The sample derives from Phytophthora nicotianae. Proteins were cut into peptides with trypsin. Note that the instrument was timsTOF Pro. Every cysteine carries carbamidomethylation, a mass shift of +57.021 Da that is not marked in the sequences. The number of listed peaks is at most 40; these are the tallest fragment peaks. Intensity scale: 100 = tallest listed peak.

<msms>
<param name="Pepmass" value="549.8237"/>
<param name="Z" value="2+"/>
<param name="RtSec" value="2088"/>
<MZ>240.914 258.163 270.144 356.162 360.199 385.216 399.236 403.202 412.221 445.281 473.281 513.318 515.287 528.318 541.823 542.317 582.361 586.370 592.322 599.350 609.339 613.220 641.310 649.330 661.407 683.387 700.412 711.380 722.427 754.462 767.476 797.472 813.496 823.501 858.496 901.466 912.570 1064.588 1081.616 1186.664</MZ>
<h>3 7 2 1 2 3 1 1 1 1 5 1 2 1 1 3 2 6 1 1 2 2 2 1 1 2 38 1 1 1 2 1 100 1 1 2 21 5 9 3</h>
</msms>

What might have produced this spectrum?
WVLNLLANR [0.99]

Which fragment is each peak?
360.199 is y3+ +ANR, 473.281 is y4+ +L, 586.370 is y5+ +L, 700.412 is y6+ +N, 813.496 is y7+ +L, 912.570 is y8+ +V, 399.236 is b3+ +WVL, 683.387 is y6-NH3+, 609.339 is b5-NH3+, 722.427 is b6-NH3+, 258.163 is a2+

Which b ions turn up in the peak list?
b3.